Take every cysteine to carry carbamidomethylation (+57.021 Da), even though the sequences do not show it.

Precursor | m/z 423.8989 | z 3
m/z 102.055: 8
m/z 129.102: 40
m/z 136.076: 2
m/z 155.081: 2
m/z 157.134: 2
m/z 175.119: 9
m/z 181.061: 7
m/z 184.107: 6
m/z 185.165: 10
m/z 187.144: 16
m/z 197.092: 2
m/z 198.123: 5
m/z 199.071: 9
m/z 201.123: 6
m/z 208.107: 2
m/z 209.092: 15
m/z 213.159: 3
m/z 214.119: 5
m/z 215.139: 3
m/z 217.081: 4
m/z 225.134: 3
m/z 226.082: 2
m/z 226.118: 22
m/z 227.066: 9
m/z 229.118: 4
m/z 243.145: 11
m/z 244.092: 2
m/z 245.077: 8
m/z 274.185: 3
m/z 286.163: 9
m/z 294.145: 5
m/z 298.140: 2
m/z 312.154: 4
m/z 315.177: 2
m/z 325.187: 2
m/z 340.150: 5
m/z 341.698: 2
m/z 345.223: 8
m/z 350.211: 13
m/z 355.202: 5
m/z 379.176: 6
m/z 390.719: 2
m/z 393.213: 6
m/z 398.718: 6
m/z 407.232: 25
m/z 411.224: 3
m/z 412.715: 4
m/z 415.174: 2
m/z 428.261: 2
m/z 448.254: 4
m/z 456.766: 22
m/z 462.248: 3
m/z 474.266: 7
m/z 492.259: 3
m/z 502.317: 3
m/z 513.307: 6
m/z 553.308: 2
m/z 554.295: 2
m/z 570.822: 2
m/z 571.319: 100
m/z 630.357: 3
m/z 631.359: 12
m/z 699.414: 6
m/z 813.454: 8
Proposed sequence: EDLVNKPEAVR
Confidence: 99%
Modifications: none; Calculated mass: 1268.6725 Da; Bonds covered: 10 of 10; From protein: Elongation factor Ts, mitochondrial (EFTS, A0A176WAV9); Organism: Marchantia polymorpha; Residues whose order the peaks leave open: none
Interpreted peaks: 175.119 (y1), 274.185 (y2), 345.223 (y3), 474.266 (y4), 571.319 (y5), 286.163 (y5²⁺), 699.414 (y6), 350.211 (y6²⁺), 813.454 (y7), 407.232 (y7²⁺), 456.766 (y8²⁺), 513.307 (y9²⁺), 570.822 (y10²⁺), 245.077 (b2), 553.308 (y5-H2O), 554.295 (y5-NH3), 341.698 (y6-NH3²⁺), 448.254 (y8-NH3²⁺), 227.066 (b2-H2O), 340.150 (b3-H2O), 102.055 (a1), 217.081 (a2), 185.165 (LV-CO internal), 201.123 (DL-CO internal), 213.159 (LV internal), 214.119 (VN internal), 229.118 (DL internal), 243.145 (NK internal), 298.140 (PEA internal)

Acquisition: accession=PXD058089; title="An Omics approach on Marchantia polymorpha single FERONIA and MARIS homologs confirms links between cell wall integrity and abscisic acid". Sample species: Marchantia polymorpha. Digest: trypsin. Acquisition details: instrument Q Exactive Plus, fragmentation HCD.